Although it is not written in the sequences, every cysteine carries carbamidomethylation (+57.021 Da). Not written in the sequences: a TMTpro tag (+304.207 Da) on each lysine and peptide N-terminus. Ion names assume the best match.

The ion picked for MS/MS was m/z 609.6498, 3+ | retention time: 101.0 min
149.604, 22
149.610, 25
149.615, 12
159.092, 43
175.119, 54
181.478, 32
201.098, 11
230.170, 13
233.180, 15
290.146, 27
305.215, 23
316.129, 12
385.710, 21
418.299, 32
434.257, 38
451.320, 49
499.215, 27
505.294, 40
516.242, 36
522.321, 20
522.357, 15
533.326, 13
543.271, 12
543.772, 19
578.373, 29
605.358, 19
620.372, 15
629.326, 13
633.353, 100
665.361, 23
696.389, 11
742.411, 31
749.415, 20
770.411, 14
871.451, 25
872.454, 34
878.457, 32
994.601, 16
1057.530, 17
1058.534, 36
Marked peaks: b3 = 633.35 | y1 = 175.12 | imm. W = 159.09 | b2 = 505.29 | b1 = 434.26 | y4 = 516.24 | y6 = 742.41 | y4-NH3 = 499.22 | y2 = 290.15 | y7 = 871.45 | cleaved tag = 305.22 | b4^2 = 385.71 | a3 = 605.36 | y8 = 1057.53 | b4 = 770.41 | y5 = 629.33 | WE internal = 316.13 | b6^2 = 543.27
Candidate peptides:
1. EAQHWELLPEDR (confidence 99%)
Modifications: only the fixed ones | Monoisotopic mass: 1825.9284 Da | Precursor error: -0.4 ppm | Explained intensity: 53% | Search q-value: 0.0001 | From protein: Semaphorin-7A (Sema7a, Q9QUR8) | Organism: Mus musculus | Neutral mass: 1825.928 Da | Order not fixed by the main ion series: P9-E10

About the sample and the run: Organisms in this study: Homo sapiens and Mus musculus. The study tests whether the enzyme PCMT1 forms the C-terminal cyclic imide degron recognised by cereblon (CRBN), and how PCMT1 and CRBN regulate substrates such as GLUL and PPA1. The deposited runs are high-pH fractions of one TMT-multiplexed proteome of hippocampus from wild-type and Crbn knockout mice, with 4 mice per genotype. Conditions of this sample: run type: fraction series; material: hippocampus; tmt channels: wild type and Crbn knockout mice (4 each); fraction: 14. The proteins underwent trypsin digestion. Spectra were recorded on Orbitrap Eclipse using HCD fragmentation.